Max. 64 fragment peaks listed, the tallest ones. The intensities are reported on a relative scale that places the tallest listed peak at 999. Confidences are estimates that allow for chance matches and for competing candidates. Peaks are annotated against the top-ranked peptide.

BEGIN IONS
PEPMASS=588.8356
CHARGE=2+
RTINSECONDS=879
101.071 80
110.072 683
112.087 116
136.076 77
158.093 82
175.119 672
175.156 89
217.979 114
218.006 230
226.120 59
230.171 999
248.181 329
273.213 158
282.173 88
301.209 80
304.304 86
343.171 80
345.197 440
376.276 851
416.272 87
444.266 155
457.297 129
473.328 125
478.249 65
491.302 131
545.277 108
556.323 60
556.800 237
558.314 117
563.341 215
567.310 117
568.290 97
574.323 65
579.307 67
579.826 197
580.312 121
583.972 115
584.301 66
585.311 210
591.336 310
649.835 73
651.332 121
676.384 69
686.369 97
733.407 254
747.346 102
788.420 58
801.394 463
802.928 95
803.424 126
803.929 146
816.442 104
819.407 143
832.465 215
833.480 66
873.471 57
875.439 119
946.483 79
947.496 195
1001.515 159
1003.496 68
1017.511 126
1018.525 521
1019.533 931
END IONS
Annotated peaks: 376.276 y1 | 491.302 y2 | 676.384 y4 | 733.407 y5 | 832.465 y6 | 345.197 b1 | 444.266 b2 | 558.314 b4 | 686.369 b5 | 801.394 b6 | 416.272 a2 | 579.826 precursor-H2O²⁺ | 101.071 imm(Q) | 230.171 whole tag
Best match: [TMT6plex]-DVGGQDK[TMT6plex] (confidence 99%)
Modified residues: a TMT 6/10/11-plex tag on the N-terminus and a TMT 6/10/11-plex tag on K7; Chemical formula: C44[13C]8H87N11[15N]2O17; Calculated monoisotopic mass: 1175.6552 Da; Backbone bonds with an ion: 6 of 6; Cleavage: one end was not made by the enzyme

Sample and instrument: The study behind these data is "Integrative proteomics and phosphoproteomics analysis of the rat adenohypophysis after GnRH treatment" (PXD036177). The sample was obtained from Rattus norvegicus. Sample conditions: material: adenohypophysis; multiplexed conditions: negative control and GnRH (gonadorelin) treated. The peptides result from digestion with trypsin. Note that the data were acquired on Q Exactive HF with HCD fragmentation.